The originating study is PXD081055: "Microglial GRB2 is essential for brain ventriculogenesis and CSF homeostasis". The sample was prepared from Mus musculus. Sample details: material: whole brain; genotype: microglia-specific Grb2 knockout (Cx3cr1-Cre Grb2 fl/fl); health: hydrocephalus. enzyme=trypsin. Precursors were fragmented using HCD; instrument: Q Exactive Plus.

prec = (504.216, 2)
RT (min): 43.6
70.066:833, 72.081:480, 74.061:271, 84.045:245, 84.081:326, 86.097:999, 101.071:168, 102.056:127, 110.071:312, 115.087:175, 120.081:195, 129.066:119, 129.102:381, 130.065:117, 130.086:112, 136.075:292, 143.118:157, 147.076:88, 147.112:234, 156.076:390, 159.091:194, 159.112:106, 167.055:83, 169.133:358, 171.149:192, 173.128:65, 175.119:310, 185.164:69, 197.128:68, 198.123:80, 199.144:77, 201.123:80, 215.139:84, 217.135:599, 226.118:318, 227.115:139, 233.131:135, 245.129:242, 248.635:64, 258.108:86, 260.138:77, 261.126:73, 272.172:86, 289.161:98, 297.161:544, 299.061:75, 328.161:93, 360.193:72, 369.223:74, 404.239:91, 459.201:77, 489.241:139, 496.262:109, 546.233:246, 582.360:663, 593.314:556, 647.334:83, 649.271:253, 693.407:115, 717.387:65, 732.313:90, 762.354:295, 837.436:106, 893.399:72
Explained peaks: y1 +H (156.076), y2 +A (227.115), y3 +T (328.161), y4 +M (459.201), y5 +S (546.233), y6 +W (732.313), b3-H2O (258.108), a2 (147.076), T immonium (74.061), H immonium (110.071), W immonium (159.091)
Interpretation: SSTWSMTAH (confidence 90%)
Calculated mass: 1006.4178 Da; Explained intensity: 15%; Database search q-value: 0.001; Neutral mass: 1006.417 Da; Order taken from the database: S1-T3